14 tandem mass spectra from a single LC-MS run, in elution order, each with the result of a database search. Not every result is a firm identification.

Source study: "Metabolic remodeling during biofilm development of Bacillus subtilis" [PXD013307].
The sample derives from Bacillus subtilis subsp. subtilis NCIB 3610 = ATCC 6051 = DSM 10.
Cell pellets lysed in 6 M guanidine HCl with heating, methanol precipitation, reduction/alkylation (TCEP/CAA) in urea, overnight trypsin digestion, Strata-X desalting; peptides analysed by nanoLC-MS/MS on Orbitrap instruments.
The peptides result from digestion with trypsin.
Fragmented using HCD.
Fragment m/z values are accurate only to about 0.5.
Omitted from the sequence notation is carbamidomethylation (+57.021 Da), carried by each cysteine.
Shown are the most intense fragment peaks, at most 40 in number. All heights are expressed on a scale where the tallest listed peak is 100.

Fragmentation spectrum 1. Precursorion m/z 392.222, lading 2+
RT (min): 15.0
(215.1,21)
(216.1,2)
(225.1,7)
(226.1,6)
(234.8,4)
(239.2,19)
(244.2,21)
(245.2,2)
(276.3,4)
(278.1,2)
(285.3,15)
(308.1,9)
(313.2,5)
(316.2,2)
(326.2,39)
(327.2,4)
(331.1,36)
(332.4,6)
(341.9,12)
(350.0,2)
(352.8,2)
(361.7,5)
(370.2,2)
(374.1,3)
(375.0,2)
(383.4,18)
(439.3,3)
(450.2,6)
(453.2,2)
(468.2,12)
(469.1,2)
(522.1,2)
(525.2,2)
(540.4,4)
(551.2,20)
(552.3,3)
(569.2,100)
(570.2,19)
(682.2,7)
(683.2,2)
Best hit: TITHSPK
Confidence: confident, 99%
Theoretical neutral mass: 782.4287 Da
Matched intensity: 70%
Organism: Bacillus subtilis
Measured neutral mass: 782.429 Da
Fragment annotation:
mz,ion
244.2,y2
331.1,y3
468.2,y4
234.8,y4++
569.2,y5
285.3,y5++
341.9,y6++
215.1,b2
316.2,b3
453.2,b4
540.4,b5
313.2,y3-H2O
450.2,y4-H2O
551.2,y5-H2O
522.1,b5-H2O
383.4,p-H2O++
469.1,y4 isotope
570.2,y5 isotope

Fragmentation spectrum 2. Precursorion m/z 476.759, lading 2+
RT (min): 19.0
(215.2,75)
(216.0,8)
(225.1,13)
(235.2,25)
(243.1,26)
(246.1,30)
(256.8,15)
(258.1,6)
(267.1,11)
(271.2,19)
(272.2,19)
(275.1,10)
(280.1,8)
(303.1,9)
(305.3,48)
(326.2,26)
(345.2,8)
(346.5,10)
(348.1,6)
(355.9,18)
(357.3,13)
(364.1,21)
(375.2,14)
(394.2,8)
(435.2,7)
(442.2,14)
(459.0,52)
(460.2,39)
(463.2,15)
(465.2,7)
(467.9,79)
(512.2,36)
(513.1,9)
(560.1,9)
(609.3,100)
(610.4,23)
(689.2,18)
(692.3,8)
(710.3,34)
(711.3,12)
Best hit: ELTPHEVK
Confidence: confident, 99%
Theoretical neutral mass: 951.5025 Da
Matched intensity: 65%
Organism: Bacillus subtilis
Measured neutral mass: 951.503 Da
Fragment annotation:
mz,ion
246.1,y2
375.2,y3
512.2,y4
256.8,y4++
609.3,y5
305.3,y5++
710.3,y6
355.9,y6++
243.1,b2
692.3,y6-H2O
225.1,b2-H2O
326.2,b3-H2O
689.2,b6-H2O
345.2,b6-H2O++
215.2,a2
467.9,p-H2O++
513.1,y4 isotope
610.4,y5 isotope
711.3,y6 isotope

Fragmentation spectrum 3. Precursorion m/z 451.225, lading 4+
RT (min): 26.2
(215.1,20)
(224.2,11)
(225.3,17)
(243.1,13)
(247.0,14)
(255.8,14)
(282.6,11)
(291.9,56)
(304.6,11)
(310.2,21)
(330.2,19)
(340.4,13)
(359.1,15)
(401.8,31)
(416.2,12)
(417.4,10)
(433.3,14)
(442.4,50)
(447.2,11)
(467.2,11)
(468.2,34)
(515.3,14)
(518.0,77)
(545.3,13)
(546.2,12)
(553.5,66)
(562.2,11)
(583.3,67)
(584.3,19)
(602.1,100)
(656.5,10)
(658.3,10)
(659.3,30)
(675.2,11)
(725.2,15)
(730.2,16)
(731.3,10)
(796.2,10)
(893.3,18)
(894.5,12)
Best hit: QIKDDPAFREEYYK
Confidence: confident, 99%
Theoretical neutral mass: 1800.8683 Da
Matched intensity: 53%
Organism: Bacillus subtilis
Measured neutral mass: 1800.871 Da
Fragment annotation:
mz,ion
310.2,y2
518.0,y7++
553.5,y8++
401.8,y9+++
659.3,y10++
243.1,b4++
224.2,b2-H2O
467.2,b4-H2O
468.2,b4-NH3
583.3,b5-NH3
656.5,b11-H2O++
602.1,y9++ or y4
584.3,b5-NH3 isotope

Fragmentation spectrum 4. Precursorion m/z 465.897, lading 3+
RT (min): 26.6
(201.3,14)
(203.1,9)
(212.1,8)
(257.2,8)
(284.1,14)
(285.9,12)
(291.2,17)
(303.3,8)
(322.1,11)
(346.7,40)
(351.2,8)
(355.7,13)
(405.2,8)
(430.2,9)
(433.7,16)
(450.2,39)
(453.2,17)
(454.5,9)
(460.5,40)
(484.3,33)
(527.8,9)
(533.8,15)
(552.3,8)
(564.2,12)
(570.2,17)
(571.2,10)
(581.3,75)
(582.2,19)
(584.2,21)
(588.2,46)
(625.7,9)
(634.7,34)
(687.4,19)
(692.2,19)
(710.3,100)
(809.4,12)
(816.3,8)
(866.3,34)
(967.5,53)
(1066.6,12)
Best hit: NNLSSDDDFIKK
Confidence: probable, 90%
Theoretical neutral mass: 1394.6678 Da
Matched intensity: 17%
Organism: Bacillus subtilis
Measured neutral mass: 1394.669 Da
Fragment annotation:
mz,ion
967.5,y8
484.3,y8++
527.8,y9++
584.2,y10++
625.7,b11++
257.2,y2-H2O
212.1,b2-NH3
552.3,b10-H2O++

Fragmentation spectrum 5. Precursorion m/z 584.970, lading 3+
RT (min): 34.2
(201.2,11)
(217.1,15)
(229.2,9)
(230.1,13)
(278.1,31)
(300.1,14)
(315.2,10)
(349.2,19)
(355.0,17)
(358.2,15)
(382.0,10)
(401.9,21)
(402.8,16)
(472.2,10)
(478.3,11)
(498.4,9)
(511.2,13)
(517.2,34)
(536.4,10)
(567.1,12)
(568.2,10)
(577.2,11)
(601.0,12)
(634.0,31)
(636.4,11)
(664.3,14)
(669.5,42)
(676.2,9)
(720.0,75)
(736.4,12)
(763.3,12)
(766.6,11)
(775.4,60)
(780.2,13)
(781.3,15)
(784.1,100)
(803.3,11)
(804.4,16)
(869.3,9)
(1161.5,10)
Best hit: SVQTAVGDRYVVEAMK
Confidence: confident, 99%
Theoretical neutral mass: 1751.8876 Da
Matched intensity: 44%
Organism: Bacillus subtilis
Measured neutral mass: 1751.888 Da
Fragment annotation:
mz,ion
278.1,y2
349.2,y3
478.3,y4
577.2,y5
676.2,y6
498.4,y8++
634.0,y11++
669.5,y12++
720.0,y13++
784.1,y14++
315.2,b3

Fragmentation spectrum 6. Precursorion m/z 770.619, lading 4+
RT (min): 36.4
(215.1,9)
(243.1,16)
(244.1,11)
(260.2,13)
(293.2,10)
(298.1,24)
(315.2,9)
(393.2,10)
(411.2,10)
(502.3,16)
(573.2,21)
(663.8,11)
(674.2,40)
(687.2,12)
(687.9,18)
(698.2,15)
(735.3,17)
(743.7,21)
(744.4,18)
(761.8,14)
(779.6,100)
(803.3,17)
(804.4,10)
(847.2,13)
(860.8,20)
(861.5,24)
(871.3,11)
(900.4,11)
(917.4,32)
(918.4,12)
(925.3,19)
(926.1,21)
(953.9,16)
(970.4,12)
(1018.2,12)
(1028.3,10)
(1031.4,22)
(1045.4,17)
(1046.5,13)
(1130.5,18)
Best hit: KWNEDNGRPFEIAYEGQGANETANQLK
Confidence: confident, 99%
Theoretical neutral mass: 3078.4431 Da
Matched intensity: 65%
Organism: Bacillus subtilis
Measured neutral mass: 3078.447 Da
Fragment annotation:
mz,ion
260.2,y2
502.3,y4
573.2,y5
674.2,y6
803.3,y7
917.4,y8
1045.4,y10
761.8,y14++
315.2,b2
215.1,b3++
687.2,b11++
743.7,b12++
779.6,b13++
860.8,b14++
925.3,b15++
953.9,b16++
1018.2,b17++
243.1,y2-NH3
970.4,y9-H2O
1031.4,y19-H2O++
298.1,b2-NH3
804.4,y7 isotope

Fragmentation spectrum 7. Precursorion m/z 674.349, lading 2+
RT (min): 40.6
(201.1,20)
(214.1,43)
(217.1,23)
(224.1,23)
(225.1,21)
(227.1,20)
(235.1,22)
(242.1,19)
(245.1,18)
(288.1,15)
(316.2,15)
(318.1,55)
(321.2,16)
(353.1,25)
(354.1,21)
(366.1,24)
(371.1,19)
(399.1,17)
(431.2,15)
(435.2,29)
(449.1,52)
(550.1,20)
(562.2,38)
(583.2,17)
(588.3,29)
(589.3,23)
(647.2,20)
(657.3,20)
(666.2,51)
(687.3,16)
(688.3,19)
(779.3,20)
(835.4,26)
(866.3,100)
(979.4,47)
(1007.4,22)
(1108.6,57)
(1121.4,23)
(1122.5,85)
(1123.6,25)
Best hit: LIDGDFVAEVNR
Confidence: probable, 90%
Theoretical neutral mass: 1346.6830 Da
Matched intensity: 15%
Organism: Bacillus subtilis
Measured neutral mass: 1346.683 Da
Fragment annotation:
mz,ion
588.3,y5
687.3,y6
1121.4,y10
227.1,b2
399.1,b4
371.1,a4 or y3-NH3
666.2,p-NH3++

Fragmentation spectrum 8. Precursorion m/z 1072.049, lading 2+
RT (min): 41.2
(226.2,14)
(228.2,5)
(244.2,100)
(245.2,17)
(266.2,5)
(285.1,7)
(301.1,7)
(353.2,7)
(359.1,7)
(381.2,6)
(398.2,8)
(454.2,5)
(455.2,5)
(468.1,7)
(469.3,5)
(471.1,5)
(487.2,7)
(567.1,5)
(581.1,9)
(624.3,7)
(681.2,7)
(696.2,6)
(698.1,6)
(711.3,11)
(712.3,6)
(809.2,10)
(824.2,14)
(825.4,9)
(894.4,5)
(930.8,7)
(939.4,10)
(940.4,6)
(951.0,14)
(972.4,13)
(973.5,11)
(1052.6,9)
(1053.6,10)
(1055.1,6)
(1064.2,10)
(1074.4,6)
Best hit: LGINGENMVYLDLSHKDPK
Confidence: confident, 99%
Theoretical neutral mass: 2142.0779 Da
Matched intensity: 58%
Organism: Bacillus subtilis
Measured neutral mass: 2142.083 Da
Fragment annotation:
mz,ion
244.2,y2
359.1,y3
487.2,y4
624.3,y5
711.3,y6
824.2,y7
939.4,y8
1052.6,y9
398.2,b4
455.2,b5
226.2,y2-H2O
266.2,b3-H2O
381.2,b4-NH3
567.1,b6-NH3
681.2,b7-NH3
1074.4,b10-NH3
712.3,y6 isotope
825.4,y7 isotope
940.4,y8 isotope

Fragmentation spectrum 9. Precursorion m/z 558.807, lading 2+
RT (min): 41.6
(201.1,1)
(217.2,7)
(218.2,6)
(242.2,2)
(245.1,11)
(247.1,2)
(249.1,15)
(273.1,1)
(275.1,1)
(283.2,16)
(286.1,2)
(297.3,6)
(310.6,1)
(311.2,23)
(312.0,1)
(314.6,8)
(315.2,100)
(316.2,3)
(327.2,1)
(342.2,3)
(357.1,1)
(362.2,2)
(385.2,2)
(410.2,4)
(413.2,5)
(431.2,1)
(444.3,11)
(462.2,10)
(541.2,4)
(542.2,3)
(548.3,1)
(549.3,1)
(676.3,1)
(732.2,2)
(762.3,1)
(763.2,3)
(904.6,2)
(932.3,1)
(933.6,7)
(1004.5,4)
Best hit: IAGIDVWSAGK
Confidence: confident, 98%
Theoretical neutral mass: 1115.5975 Da
Matched intensity: 38%
Organism: Bacillus subtilis
Measured neutral mass: 1115.599 Da
Fragment annotation:
mz,ion
242.2,b3
315.2,y6-H2O++
541.2,a6

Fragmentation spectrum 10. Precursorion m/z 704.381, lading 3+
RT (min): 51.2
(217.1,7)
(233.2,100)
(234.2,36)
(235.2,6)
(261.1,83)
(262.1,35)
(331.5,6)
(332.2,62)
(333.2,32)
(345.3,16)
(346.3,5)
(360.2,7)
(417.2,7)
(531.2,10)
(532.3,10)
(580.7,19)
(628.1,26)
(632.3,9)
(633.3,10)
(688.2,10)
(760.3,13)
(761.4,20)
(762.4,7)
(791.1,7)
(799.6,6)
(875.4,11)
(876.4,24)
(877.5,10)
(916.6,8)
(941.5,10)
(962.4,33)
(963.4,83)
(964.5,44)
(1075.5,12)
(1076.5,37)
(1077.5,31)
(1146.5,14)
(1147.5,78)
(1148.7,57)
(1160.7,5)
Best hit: ETPSVQLDITSHLESITIK
Confidence: possible, 60%
Measured neutral mass: 2110.121 Da
Fragment annotation:
mz,ion
799.6,y14++
628.1,y17+++
876.4,b16++

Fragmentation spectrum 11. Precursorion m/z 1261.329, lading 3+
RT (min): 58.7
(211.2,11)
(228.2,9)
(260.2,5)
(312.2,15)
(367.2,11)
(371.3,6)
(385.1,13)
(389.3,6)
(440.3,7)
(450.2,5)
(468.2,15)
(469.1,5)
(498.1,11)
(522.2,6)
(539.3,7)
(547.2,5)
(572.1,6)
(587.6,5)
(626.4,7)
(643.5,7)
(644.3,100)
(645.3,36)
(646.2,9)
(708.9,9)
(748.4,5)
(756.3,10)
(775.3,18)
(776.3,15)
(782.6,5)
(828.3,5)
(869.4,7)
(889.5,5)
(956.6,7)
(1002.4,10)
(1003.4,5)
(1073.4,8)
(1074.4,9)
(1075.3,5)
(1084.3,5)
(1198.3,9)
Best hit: VKPLTPPDRPVLSIEFANYGQAEWANLMPGTEIK
Confidence: probable, 90%
Theoretical neutral mass: 3780.9549 Da
Matched intensity: 51%
Organism: Bacillus subtilis
Measured neutral mass: 3780.965 Da
Fragment annotation:
mz,ion
260.2,y2
547.2,y5
644.3,y6
775.3,y7
1002.4,y9
1073.4,y10
228.2,b2
539.3,b5
367.2,b7++
371.3,y3-H2O
626.4,y6-H2O
645.3,y6 isotope
1003.4,y9 isotope

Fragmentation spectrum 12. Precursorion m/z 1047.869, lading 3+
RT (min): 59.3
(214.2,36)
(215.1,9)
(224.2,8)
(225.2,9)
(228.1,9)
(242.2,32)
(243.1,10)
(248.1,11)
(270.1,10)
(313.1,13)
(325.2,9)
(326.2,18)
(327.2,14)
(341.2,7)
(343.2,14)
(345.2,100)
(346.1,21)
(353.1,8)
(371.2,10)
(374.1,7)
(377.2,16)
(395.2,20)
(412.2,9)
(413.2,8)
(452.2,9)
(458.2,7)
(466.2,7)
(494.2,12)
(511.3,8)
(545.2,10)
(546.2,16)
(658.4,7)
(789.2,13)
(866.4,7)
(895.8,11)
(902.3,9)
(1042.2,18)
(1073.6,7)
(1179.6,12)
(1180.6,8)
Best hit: QLTSVQGGLLIQDLDMHGFDDAEISIPTK
Confidence: probable, 90%
Theoretical neutral mass: 3140.5700 Da
Matched intensity: 51%
Organism: Bacillus subtilis
Measured neutral mass: 3140.585 Da
Fragment annotation:
mz,ion
248.1,y2
345.2,y3
458.2,y4
545.2,y5
658.4,y6
242.2,b2
343.2,b3
225.2,b2-NH3
325.2,b3-H2O
326.2,b3-NH3
412.2,b4-H2O
511.3,b5-H2O
214.2,a2
1042.2,p-H2O+++

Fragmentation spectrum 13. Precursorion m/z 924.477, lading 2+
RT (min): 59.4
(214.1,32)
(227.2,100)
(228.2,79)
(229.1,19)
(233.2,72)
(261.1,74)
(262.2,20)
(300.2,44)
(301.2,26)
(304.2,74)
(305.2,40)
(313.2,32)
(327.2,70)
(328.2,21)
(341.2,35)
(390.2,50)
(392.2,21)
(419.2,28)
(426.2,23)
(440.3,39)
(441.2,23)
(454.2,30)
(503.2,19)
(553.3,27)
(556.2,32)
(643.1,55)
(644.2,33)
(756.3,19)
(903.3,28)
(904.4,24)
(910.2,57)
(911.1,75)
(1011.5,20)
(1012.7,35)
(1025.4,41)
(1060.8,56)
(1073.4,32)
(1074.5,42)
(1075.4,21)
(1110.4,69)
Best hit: LADYFQVTTDYLLTGK
Confidence: probable, 90%
Theoretical neutral mass: 1846.9353 Da
Matched intensity: 12%
Organism: Bacillus subtilis
Measured neutral mass: 1846.939 Da
Fragment annotation:
mz,ion
910.2,y8
1011.5,y9
1110.4,y10
300.2,b3

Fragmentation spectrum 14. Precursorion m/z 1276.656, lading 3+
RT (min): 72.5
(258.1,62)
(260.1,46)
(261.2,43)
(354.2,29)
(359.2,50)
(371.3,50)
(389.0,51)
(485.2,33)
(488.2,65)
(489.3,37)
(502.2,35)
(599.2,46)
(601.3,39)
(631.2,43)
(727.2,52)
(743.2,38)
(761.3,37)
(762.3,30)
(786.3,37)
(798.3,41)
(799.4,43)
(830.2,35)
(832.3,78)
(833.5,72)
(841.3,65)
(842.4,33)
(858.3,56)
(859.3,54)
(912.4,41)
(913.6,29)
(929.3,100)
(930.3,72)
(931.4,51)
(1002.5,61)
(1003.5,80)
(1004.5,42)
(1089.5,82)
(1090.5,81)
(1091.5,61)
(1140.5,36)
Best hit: QEIMEQVAPLGPAYQAGTMAGNPASILSGIACLEVLK
Confidence: probable, 90%
Theoretical neutral mass: 3826.9308 Da
Matched intensity: 42%
Organism: Bacillus subtilis
Measured neutral mass: 3826.946 Da
Fragment annotation:
mz,ion
260.1,y2
359.2,y3
488.2,y4
601.3,y5
761.3,y6
832.3,y7
1002.5,y9
1089.5,y10
258.1,b2
502.2,b4
631.2,b5
858.3,b7
929.3,b8
354.2,b3-NH3
930.3,b8 isotope